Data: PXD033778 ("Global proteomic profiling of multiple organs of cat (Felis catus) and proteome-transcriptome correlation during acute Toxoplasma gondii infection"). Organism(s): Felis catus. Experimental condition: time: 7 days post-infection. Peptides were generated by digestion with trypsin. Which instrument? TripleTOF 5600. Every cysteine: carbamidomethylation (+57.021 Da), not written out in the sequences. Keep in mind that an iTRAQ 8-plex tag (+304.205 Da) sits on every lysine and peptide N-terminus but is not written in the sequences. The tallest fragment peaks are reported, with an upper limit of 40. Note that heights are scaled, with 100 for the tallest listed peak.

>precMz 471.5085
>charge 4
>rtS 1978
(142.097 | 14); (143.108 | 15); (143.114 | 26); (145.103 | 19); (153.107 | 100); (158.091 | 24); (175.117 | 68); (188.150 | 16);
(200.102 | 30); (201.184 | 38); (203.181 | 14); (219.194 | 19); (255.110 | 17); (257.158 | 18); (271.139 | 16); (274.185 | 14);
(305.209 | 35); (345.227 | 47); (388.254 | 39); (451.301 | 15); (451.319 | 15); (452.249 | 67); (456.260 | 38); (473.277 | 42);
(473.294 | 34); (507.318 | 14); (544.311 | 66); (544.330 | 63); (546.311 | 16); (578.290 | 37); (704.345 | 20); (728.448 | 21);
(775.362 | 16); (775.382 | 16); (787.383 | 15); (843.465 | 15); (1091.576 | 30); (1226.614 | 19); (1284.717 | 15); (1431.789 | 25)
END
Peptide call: M(+15.99)FGIDRDAIAQAVR
ID confidence: 0.99
Other possibilities: none found
Calculated mass: 1882.0038 Da
Error: +0.6 ppm
Share of listed intensity explained: 51%
Backbone bonds with an ion: 10 of 13
Source protein: Transketolase (TKT, A0ABI7YVR3)
Location: 667-680
Organism: Felis catus
Order not fixed by the main ion series: G3-R6
Ion assignments: 175.12 -> y1 +R | 274.19 -> y2 +V | 345.23 -> y3 +A | 473.28 -> y4 +Q | 544.31 -> y5 +A | 728.45 -> y7 +AI | 843.47 -> y8 +D | 1284.72 -> y12 | 1431.79 -> y13 +F | 452.25 -> b1 +M(+15.99) | 578.29 -> b7++ | 1226.61 -> b8 +A | 158.09 -> y1-NH3 | 257.16 -> y2-NH3 | 456.26 -> y4-NH3 | 1091.58 -> b7-CH4SO | 200.10 -> internal-AQ | 271.14 -> internal-AQA